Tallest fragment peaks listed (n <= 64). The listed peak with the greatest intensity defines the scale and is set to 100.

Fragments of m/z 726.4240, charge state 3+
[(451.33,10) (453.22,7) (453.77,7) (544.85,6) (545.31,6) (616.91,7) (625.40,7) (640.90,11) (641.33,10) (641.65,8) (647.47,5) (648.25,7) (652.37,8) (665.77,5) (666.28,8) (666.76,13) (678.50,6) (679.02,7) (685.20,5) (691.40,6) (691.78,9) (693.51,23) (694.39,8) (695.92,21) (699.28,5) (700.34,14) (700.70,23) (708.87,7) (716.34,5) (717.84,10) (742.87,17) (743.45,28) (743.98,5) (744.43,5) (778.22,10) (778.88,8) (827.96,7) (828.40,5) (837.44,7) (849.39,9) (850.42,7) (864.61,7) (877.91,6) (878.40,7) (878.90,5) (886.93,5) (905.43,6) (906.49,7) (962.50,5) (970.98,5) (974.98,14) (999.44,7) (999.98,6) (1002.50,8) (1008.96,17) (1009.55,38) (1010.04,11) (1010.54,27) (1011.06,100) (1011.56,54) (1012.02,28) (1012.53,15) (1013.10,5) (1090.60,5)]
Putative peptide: (+304.21)-TVWLAGRPSPDLEK(+304.21) (prob. 0.90)
Modifications: a TMTpro tag on the N-terminus and a TMTpro tag on K14 | Calculated mass: 2176.2501 Da | Error: +0.0 ppm | Matched intensity: 9% | Cleavages seen: 4 of 13 | Taxon: Streptomyces formicae | Observed mass: 2176.250 Da
Peaks accounted for: y1 +K(+304.21) 451.33 | y3 +LE 693.51 | y5 +PD 905.43 | b3 +(+304.21)-TVW 691.40 | b11²⁺ 742.87 | y3+i 694.39

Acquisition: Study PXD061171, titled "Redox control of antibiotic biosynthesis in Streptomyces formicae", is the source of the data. The sample was obtained from Streptomyces formicae. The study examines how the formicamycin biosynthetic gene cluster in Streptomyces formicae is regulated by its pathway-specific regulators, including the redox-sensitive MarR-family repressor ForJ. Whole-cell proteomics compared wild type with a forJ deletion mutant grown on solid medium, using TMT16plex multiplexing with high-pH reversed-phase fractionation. Recorded for this sample: material: whole-cell biomass; medium: SFM agar; time: 5 days growth. The protease used was trypsin. How were the spectra acquired? On Orbitrap Eclipse, using CID. Fragment tolerance: 0.5 m/z.